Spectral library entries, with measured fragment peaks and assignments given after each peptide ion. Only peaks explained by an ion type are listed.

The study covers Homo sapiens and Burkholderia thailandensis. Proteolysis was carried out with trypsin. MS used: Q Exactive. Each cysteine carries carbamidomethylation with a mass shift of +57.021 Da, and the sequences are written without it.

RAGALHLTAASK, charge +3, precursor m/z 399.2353
m=110.072;h=100 immonium H
m=112.087;h=7 immonium R-NH3
m=129.103;h=56 y1-H2O
m=130.087;h=15 y1-NH3
m=147.113;h=16 y1
m=234.145;h=11 y2
m=303.677;h=32 b6²⁺
m=355.203;h=6 y7-H2O²⁺
m=356.204;h=9 b4
m=360.220;h=6 b7²⁺
m=364.206;h=5 y7²⁺
m=401.737;h=13 b8-H2O²⁺
m=410.740;h=10 b8²⁺
m=437.256;h=11 b9-H2O²⁺
m=441.292;h=17 a5
m=446.262;h=8 b9²⁺
m=469.289;h=39 b5
m=477.267;h=14 y5
m=481.780;h=6 b10²⁺
m=590.353;h=10 y6
m=606.348;h=13 b6
Posterior probability: 0.99

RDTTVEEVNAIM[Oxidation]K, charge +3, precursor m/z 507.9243
m=102.055;h=79 immonium E
m=129.102;h=45 y1-H2O
m=130.087;h=14 y1-NH3
m=147.113;h=25 y1
m=183.113;h=10 internal TV-H2O
m=186.088;h=9 internal NA
m=201.123;h=8 internal TV
m=214.120;h=8 internal VN
m=229.119;h=6 internal VE
m=230.150;h=16 y2-CH4SO
m=231.099;h=7 internal EE-CO
m=241.082;h=16 internal EE-H2O
m=259.092;h=18 internal EE
m=276.138;h=6 y2-H2O
m=285.157;h=7 internal VNA
m=294.148;h=64 y2
m=299.170;h=11 internal NAI
m=343.234;h=9 y3-CH4SO
m=373.186;h=6 b3
m=407.232;h=23 y3
m=414.201;h=6 internal EVNA
m=414.268;h=11 y4-CH4SO
m=456.220;h=36 b4-H2O
m=474.231;h=85 b4
m=478.270;h=27 y4
m=528.317;h=34 y5-CH4SO
m=545.305;h=41 a5
m=573.299;h=100 b5
m=575.290;h=12 y10²⁺
m=592.313;h=70 y5
m=627.382;h=13 y6-CH4SO
m=674.347;h=15 a6
m=691.381;h=28 y6
m=702.342;h=72 b6
m=756.429;h=11 y7-CH4SO
m=803.393;h=23 y7-NH3
m=820.423;h=17 y7
m=831.385;h=93 b7
m=885.472;h=7 y8-CH4SO
m=930.454;h=7 b8
m=949.465;h=12 y8
Posterior probability: 0.99

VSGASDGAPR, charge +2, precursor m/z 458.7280
m=101.071;h=6 internal GA-CO
m=129.066;h=4 internal GA
m=145.061;h=14 internal SG
m=159.113;h=56 a2
m=169.097;h=14 b2-H2O
m=175.119;h=6 y1
m=187.108;h=36 b2
m=216.098;h=13 internal SGA
m=226.119;h=28 b3-H2O
m=244.129;h=15 b3
m=255.146;h=15 y2-NH3
m=272.171;h=12 y2
m=287.170;h=10 a4
m=292.643;h=4 y6-H2O²⁺
m=303.131;h=5 internal SGAS
m=315.165;h=4 b4
m=331.126;h=3 internal GASD
m=356.673;h=6 y8-H2O²⁺
m=400.189;h=4 y9-H2O²⁺
m=400.231;h=69 y4
m=409.191;h=4 y9²⁺
m=515.258;h=28 y5
m=584.278;h=3 y6-H2O
m=602.289;h=64 y6
m=673.326;h=20 y7
m=712.340;h=3 y8-H2O
m=730.348;h=100 y8
m=799.366;h=8 y9-H2O
m=817.380;h=88 y9
Posterior probability: 0.99

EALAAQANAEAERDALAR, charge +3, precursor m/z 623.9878
m=101.071;h=5 immonium Q
m=102.055;h=6 a1
m=143.082;h=4 internal AA
m=157.134;h=8 internal AL-CO
m=173.092;h=19 a2
m=175.119;h=25 y1
m=183.077;h=11 b2-H2O
m=185.129;h=14 internal AL
m=200.103;h=7 internal AQ
m=201.087;h=40 b2
m=271.141;h=5 internal AAQ
m=272.124;h=5 internal AEA
m=296.161;h=29 b3-H2O
m=314.172;h=10 b3
m=367.198;h=20 b4-H2O
m=385.209;h=4 b4
m=430.278;h=16 y4
m=438.234;h=6 b5-H2O
m=451.247;h=7 y8²⁺
m=551.288;h=5 y10²⁺
m=608.310;h=20 y11²⁺
m=643.827;h=56 y12²⁺
m=698.850;h=5 y13-H2O²⁺
m=699.345;h=22 y13-NH3²⁺
m=707.856;h=54 y13²⁺
m=734.863;h=5 y14-NH3²⁺
m=743.374;h=100 y14²⁺
m=770.381;h=8 y15-NH3²⁺
m=778.893;h=84 y15²⁺
m=835.433;h=24 y16²⁺
Posterior probability: 0.99

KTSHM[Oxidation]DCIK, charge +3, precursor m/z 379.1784
m=110.072;h=79 immonium H
m=129.102;h=100 y1-H2O
m=130.086;h=58 y1-NH3
m=133.043;h=13 immonium C(cam)
m=147.113;h=59 y1
m=219.111;h=33 b4-NH3²⁺
m=260.197;h=14 y2
m=308.138;h=7 internal TSH-H2O
m=326.146;h=13 internal TSH
m=350.142;h=13 b6-NH3²⁺
m=357.847;h=13 parent-CH4SO³⁺
m=358.181;h=15 parent-CH4SO³⁺ 13C
m=373.503;h=25 parent-NH3³⁺
m=410.177;h=37 y6²⁺
m=420.229;h=30 y3
m=421.695;h=29 y7-CH4SO²⁺
m=453.694;h=21 y7²⁺
m=472.218;h=56 y8-CH4SO²⁺
m=504.219;h=33 y8²⁺
m=535.255;h=44 y4
m=618.292;h=65 y5-CH4SO
m=682.286;h=20 y5
Posterior probability: 0.99

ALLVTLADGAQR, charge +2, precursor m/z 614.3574
m=157.134;h=38 a2
m=175.119;h=22 y1
m=185.129;h=72 b2
m=298.212;h=59 b3
m=300.155;h=6 internal LAD
m=314.206;h=8 internal LVT
m=369.286;h=8 a4
m=397.280;h=6 b4
m=431.237;h=52 y4
m=480.323;h=7 b5-H2O
m=546.263;h=20 y5
m=617.300;h=55 y6
m=730.385;h=39 y7
m=831.432;h=100 y8
m=930.503;h=40 y9
m=1043.583;h=17 y10
Posterior probability: 0.99